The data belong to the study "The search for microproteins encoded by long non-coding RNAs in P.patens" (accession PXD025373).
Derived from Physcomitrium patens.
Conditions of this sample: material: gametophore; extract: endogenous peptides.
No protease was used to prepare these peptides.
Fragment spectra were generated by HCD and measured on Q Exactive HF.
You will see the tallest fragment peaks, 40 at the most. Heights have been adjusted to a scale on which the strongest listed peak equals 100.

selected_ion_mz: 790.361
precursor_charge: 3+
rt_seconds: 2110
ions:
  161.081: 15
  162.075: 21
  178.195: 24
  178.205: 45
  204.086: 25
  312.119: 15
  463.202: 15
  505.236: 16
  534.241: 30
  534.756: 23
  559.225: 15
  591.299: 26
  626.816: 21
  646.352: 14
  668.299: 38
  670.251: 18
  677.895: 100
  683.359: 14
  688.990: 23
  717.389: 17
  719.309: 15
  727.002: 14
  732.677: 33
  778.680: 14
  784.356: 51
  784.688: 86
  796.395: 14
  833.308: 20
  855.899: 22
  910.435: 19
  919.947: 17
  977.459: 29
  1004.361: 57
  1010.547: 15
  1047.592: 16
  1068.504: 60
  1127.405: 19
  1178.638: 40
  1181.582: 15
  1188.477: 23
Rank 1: (ac)-MNQDKDDDIALGTNKYGDRSA
Probability correct: 99%
Mods: acetylation on the N-terminus | Theoretical neutral mass: 2368.0601 Da | Cleavages seen: 12 of 20 | Stretches of unproven order: N2-Q3, G12-T13, G17-A21
Peak labels: y5 = 505.236, y10²⁺ = 534.756, b9²⁺ = 559.225, y11²⁺ = 591.299, y12²⁺ = 626.816, y6 = 668.299, y13²⁺ = 683.359, y20³⁺ = 732.677, parent-H2O³⁺ = 784.356, parent-NH3³⁺ = 784.688, y7 = 796.395, y16²⁺ = 855.899, y8 = 910.435, y17²⁺ = 919.947, y18²⁺ = 977.459, b8 = 1004.361, y10 = 1068.504, y11 = 1181.582, b10 = 1188.477